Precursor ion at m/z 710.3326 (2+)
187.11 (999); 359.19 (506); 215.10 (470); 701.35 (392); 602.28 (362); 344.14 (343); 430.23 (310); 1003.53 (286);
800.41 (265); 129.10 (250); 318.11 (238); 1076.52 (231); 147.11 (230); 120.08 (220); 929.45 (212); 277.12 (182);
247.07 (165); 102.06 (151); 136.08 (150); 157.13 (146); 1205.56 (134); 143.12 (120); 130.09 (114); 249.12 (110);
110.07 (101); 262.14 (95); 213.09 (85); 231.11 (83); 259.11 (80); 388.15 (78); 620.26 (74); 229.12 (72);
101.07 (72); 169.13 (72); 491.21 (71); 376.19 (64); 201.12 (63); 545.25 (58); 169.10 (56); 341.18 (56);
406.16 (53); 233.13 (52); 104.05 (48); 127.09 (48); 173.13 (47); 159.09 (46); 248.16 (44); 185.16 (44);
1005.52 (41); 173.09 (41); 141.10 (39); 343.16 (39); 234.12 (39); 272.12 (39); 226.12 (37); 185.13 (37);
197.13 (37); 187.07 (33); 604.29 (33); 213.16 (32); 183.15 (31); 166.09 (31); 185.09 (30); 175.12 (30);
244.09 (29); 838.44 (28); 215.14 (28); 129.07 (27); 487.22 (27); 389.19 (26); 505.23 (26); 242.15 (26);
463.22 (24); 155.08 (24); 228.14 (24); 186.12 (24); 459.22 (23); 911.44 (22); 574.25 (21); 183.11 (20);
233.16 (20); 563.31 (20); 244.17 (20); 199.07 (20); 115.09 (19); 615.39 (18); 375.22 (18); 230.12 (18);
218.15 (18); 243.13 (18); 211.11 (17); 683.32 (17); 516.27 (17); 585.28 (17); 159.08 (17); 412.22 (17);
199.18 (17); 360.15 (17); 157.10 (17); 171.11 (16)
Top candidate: DVEFEVVGDAPDK
Probability correct: 0.99
Theoretical neutral mass: 1418.6565 Da
Backbone bonds with an ion: 11 of 12
Protein match: SUMO-activating enzyme subunit 2 (uba2, Q7SXG4)
Organism: Danio rerio
Measured neutral mass: 1418.651 Da
Order taken from the database: D1-V2
Labelled peaks: y1 at 147.11; y2 at 262.14; y3 at 359.19; y4 at 430.23; y5 at 545.25; y6 at 602.28; y7 at 701.35; y8 at 800.41; y9 at 929.45; y10 at 1076.52; y11 at 1205.56; b2 at 215.10; b3 at 344.14; b4 at 491.21; b5 at 620.26; y1-H2O at 129.10; y1-NH3 at 130.09; y3-H2O at 341.18; y4-H2O at 412.22; y9-H2O at 911.44; a2 at 187.11; AP-CO internal at 141.10; VG internal at 157.10; DA-CO internal at 159.08; AP internal at 169.10; PD-CO internal at 185.09; DA internal at 187.07; VE-CO internal at 201.12; VE-H2O internal at 211.11; PD internal at 213.09; VE internal at 229.12; GDA internal at 244.09; EF-CO internal at 249.12; EF-H2O internal at 259.11; VGD internal at 272.12; EF internal at 277.12; VGDA internal at 343.16; VEF internal at 376.19; EFE-H2O internal at 388.15; EFE internal at 406.16; VEFE internal at 505.23; Imm-E at 102.06; Imm-F at 120.08

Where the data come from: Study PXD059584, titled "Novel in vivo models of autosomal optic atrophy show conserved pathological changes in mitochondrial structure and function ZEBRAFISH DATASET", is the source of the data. Biological source: Danio rerio. The study tests how loss of Opa1, the gene behind autosomal optic atrophy, affects mitochondrial proteins in vivo, using zebrafish opa1 crispant larvae. Heads of opa1 crispant and buffer-injected control larvae at about 123 hours post fertilisation were compared by label-free proteomics. enzyme=trypsin. Spectra were acquired on Q Exactive. Processing: isotope clusters collapsed and converted to charge 1; other peaks left as measured.